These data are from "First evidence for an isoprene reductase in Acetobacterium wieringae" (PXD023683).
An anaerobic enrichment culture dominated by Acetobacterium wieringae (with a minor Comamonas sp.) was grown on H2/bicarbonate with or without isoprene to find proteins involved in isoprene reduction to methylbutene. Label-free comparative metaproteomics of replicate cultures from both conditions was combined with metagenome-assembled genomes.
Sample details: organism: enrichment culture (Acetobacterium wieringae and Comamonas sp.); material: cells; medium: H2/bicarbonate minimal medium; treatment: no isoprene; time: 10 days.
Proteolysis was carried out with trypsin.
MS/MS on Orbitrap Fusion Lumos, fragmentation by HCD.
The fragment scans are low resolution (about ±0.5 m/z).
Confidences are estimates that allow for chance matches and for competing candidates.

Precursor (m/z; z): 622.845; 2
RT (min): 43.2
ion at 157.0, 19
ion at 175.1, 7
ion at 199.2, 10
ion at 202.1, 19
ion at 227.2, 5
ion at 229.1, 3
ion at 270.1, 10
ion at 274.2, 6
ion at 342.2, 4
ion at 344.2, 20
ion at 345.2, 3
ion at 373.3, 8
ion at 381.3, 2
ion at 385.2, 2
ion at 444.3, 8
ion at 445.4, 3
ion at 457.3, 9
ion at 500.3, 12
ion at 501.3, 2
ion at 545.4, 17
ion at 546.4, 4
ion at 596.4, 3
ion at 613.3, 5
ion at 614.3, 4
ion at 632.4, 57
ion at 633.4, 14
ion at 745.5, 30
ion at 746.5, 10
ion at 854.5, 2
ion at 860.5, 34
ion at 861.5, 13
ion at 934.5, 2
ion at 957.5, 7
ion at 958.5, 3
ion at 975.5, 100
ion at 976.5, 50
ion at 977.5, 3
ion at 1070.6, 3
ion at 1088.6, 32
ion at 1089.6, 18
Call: (carb)-LIDDLSTAVVR, leaning
Explained peaks: 975.5 = y9; 632.4 = y6; 976.5 = y9 M+1; 860.5 = y8; 1088.6 = y10; 745.5 = y7; 157.0 = b1; 1089.6 = y10 M+1; 545.4 = y5; 633.4 = y6 M+1; 861.5 = y8 M+1; 500.3 = b4; 746.5 = y7 M+1; 270.1 = b2; 373.3 = y3; 444.3 = y4; 957.5 = y9-H2O; 175.1 = y1; 274.2 = y2; 613.3 = b5; 546.4 = y5 M+1; 445.4 = y4 M+1; 501.3 = b4 M+1; 385.2 = b3; 854.5 = b8-H2O